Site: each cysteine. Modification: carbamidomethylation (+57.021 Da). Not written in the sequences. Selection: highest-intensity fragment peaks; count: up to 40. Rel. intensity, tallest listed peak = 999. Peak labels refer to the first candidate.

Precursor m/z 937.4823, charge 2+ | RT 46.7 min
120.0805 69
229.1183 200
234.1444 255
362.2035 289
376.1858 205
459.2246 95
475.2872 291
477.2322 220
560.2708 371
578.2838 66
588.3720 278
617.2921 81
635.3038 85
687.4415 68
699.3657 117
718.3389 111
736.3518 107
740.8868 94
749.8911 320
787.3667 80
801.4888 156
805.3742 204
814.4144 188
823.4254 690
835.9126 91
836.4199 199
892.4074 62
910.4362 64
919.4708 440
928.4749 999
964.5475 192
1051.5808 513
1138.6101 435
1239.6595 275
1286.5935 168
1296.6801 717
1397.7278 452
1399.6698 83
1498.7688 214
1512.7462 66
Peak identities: {"234.1444": "y2", "362.2035": "y3", "475.2872": "y4", "588.3720": "y5", "687.4415": "y6", "801.4888": "y7", "964.5475": "y8", "1051.5808": "y9", "1138.6101": "y10", "1239.6595": "y11", "1296.6801": "y12", "1397.7278": "y13", "699.3657": "y13^2", "1498.7688": "y14", "749.8911": "y14^2", "823.4254": "y15^2", "229.1183": "b2", "376.1858": "b3", "477.2322": "b4", "578.2838": "b5", "635.3038": "b6", "736.3518": "b7", "1286.5935": "b12", "1399.6698": "b13", "1512.7462": "b14", "740.8868": "y14-18^2", "814.4144": "y15-18^2", "459.2246": "b4-18", "560.2708": "b5-18", "617.2921": "b6-18", "718.3389": "b7-18", "805.3742": "b8-18", "892.4074": "b9-18", "928.4749": "p-18^2", "120.0805": "immonium F"}
Matches:
1. DIFTTGTSSYNVLLQSK, very high
Explained intensity: 91% | Bond coverage: 14 of 16

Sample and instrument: Conditions of this sample: run type: standard. The fragmentation method was HCD. Origin: chemical peptide synthesis.